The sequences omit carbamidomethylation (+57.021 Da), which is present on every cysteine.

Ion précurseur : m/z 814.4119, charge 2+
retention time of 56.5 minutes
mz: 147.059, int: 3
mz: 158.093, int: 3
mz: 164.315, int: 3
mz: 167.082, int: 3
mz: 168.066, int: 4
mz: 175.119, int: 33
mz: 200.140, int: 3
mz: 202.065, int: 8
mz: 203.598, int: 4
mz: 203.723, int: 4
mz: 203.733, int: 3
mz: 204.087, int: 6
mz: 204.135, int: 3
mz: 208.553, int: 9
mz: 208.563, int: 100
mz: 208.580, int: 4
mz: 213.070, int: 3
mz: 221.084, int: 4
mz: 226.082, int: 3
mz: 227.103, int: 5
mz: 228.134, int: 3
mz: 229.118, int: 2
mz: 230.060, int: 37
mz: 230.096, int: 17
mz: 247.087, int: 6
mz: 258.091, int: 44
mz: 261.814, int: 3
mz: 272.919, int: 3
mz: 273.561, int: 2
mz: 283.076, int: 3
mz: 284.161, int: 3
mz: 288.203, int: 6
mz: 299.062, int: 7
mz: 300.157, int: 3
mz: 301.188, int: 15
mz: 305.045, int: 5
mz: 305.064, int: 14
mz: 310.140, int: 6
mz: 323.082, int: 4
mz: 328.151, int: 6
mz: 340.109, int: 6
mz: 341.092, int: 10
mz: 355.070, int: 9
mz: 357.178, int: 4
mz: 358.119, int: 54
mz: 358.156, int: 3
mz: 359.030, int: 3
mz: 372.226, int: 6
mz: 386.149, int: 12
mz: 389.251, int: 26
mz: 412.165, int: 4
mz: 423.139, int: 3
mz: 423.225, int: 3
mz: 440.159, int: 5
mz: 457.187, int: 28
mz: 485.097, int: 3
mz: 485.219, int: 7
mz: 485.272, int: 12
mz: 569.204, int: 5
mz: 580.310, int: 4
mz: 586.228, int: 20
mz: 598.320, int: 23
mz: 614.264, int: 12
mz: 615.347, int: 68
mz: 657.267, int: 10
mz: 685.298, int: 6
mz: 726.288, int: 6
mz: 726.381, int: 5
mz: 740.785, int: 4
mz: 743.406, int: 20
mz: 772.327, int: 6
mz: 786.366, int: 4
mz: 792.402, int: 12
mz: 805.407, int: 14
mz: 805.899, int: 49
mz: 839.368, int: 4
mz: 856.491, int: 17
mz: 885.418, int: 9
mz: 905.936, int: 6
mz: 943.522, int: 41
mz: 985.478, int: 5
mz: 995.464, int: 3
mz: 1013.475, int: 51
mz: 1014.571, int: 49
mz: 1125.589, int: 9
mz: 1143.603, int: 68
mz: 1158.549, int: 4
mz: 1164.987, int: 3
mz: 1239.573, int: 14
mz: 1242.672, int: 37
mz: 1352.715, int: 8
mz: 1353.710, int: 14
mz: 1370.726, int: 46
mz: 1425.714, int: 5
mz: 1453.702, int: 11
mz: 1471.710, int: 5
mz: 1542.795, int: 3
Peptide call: unassigned
Observed mass: 1626.809 Da

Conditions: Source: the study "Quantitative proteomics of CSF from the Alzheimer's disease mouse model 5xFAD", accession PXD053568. The sample originates from Mus musculus. Experimental condition: material: cerebrospinal fluid. The digesting enzyme was trypsin. Measured on Q Exactive HF (HCD).